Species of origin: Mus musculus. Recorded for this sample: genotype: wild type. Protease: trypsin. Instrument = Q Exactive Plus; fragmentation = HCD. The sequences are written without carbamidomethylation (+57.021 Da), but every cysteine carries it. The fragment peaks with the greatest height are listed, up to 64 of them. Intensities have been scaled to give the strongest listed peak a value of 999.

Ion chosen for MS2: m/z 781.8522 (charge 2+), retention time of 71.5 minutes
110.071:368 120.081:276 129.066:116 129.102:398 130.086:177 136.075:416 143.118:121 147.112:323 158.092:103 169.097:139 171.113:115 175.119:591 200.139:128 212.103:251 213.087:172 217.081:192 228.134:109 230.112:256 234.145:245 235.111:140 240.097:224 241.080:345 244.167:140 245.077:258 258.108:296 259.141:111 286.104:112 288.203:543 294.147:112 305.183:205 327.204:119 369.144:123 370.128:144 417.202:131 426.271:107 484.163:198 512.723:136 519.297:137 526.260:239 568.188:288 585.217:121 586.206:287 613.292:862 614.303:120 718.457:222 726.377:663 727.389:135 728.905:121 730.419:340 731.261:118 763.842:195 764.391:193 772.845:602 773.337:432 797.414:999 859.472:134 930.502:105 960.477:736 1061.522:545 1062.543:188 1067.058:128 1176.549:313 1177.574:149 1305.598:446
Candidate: QEQ[Deamidated]DTYALSSYTR (99%)
Modifications: deamidation on Q3; Elemental formula: C66H99N17O27; Calculated mass: 1561.6896 Da; Error: +0.1 ppm; Bond coverage: 9 of 12; Species: Mus musculus; Observed mass: 1561.690 Da; Stretches of unproven order: Q1-E2, S10-T12
Peaks accounted for:
136.075 → imm Y
158.092 → y1-NH3
175.119 → y1
217.081 → internal-DT
230.112 → a2
240.097 → b2-H2O
241.080 → b2-NH3
245.077 → internal-Q[Deamidated]D
258.108 → b2
259.141 → y2-NH3
369.144 → b3-H2O
370.128 → b3-NH3
484.163 → b4-H2O
526.260 → y4
585.217 → b5-H2O
613.292 → y5
726.377 → y6
772.845 → prec-H2O++
773.337 → prec-NH3++
797.414 → y7
960.477 → y8
1061.522 → y9
1176.549 → y10
1305.598 → y11